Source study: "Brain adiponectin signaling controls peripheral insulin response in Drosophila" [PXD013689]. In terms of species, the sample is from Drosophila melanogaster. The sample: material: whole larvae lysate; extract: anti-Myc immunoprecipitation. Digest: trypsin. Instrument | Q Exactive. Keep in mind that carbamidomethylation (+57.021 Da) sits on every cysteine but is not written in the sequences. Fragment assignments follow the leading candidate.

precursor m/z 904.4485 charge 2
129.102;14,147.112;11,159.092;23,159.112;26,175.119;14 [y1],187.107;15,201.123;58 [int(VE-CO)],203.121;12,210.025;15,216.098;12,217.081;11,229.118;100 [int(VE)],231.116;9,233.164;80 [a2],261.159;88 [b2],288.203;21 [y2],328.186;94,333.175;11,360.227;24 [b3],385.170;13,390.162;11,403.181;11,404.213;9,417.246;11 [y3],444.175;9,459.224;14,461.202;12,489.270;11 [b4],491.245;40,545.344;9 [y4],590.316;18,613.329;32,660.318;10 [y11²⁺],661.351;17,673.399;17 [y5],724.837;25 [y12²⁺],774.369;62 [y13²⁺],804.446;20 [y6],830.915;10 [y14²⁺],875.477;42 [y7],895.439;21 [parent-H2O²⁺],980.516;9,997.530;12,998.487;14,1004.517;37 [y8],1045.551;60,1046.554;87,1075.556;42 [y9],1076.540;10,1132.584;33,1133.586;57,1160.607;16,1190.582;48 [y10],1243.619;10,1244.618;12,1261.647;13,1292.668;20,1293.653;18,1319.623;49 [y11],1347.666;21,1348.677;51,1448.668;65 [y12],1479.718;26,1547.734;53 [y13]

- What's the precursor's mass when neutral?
  From (m/z − 1.00728) × 2 we get 1806.882 Da.

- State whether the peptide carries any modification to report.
  No, nothing to report.

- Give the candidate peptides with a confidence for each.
  FIVEEDAEAMQKELR
Confidence in the match: 0.99